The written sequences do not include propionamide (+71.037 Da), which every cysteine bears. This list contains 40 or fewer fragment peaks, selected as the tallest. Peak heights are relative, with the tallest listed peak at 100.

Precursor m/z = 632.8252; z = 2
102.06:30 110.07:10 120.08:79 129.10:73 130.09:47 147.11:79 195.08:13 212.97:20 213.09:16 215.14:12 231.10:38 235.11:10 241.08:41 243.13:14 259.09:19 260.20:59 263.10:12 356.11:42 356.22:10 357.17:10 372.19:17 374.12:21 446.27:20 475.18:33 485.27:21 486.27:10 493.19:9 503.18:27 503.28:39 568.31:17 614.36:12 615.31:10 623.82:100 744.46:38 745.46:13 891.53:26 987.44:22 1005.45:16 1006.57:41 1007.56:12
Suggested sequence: EEDFIKNELK (99%)
Modifications: none | Chemical formula: C56H89N13O20 | Monoisotopic mass: 1263.6347 Da | Mass error: +0.9 ppm | Intensity explained: 85% | Bonds covered: 7 of 9 | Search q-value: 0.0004 | Species: Bos taurus | Termini: one end was not made by the enzyme | Order not shown by the fragments: I5-K6, N7-E8
Fragment matches: 623.82 -> parent-H2O^2; 147.11 -> y1; 120.08 -> immonium F; 129.10 -> y1-H2O; 260.20 -> y2; 130.09 -> y1-NH3; 356.11 -> b3-H2O; 241.08 -> b2-H2O; 1006.57 -> y8; 503.28 -> y4; 744.46 -> y6; 231.10 -> a2; 102.06 -> a1; 503.18 -> b4-H2O; 891.53 -> y7; 987.44 -> b8-H2O; 374.12 -> b3; 485.27 -> y4-H2O; 446.27 -> y7^2; 259.09 -> b2; 568.31 -> y9^2; 372.19 -> internal KNE; 1005.45 -> b8; 243.13 -> internal EL; 263.10 -> internal DF; 614.36 -> y5-NH3; 215.14 -> internal EL-CO; 235.11 -> internal DF-CO

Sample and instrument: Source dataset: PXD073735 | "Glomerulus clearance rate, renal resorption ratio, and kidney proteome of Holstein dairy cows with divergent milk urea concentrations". Derived from Bos taurus. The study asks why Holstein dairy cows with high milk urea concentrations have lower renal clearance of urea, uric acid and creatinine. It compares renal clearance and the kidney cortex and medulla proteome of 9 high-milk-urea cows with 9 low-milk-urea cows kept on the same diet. Proteolytic enzyme: trypsin. The peptides were measured on Q Exactive HF.